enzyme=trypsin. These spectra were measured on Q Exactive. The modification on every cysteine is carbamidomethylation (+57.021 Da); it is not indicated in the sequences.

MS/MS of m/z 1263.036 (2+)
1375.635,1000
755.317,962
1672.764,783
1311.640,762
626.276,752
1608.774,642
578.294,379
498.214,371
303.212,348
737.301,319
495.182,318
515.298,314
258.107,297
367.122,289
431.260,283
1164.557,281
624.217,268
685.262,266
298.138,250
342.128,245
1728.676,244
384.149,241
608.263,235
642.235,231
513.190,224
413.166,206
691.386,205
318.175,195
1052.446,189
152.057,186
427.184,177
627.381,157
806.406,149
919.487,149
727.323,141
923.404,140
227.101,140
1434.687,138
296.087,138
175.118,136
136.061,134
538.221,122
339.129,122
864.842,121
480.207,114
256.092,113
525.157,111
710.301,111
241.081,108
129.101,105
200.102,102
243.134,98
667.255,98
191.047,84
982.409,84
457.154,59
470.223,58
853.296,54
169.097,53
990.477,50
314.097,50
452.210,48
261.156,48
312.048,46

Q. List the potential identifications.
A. IES(+79.97)DAQEPAEPEDDLDIM(+15.99)LGNK, probability 99%

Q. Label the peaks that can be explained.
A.
| m/z | ion |
|---|---|
| 129.101 | y1-H2O |
| 169.097 | int PA |
| 200.102 | int AQ |
| 227.101 | int EP |
| 243.134 | b2 |
| 258.107 | int QE |
| 261.156 | y2 |
| 298.138 | int EPA |
| 318.175 | y3 |
| 342.128 | int PED |
| 427.184 | b4-H3PO4 |
| 431.260 | y4 |
| 457.154 | int PEDD |
| 498.214 | b5-H3PO4 |
| 525.157 | b4 |
| 578.294 | y5 |
| 626.276 | b6-H3PO4 |
| 627.381 | y6-CH4SO |
| 685.262 | int PEDDLD |
| 755.317 | b7-H3PO4 |
| 806.406 | y7 |
| 853.296 | b7 |
| 919.487 | y8 |
| 923.404 | b9-H3PO4 |
| 1052.446 | b10-H3PO4 |
| 1311.640 | y12-CH4SO |
| 1375.635 | y12 |
| 1608.774 | y15-CH4SO |
| 1672.764 | y15 |

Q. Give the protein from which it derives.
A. Eukaryotic translation initiation factor 2 subunit 2 (Eif2s2, Q99L45), residues 103 to 124.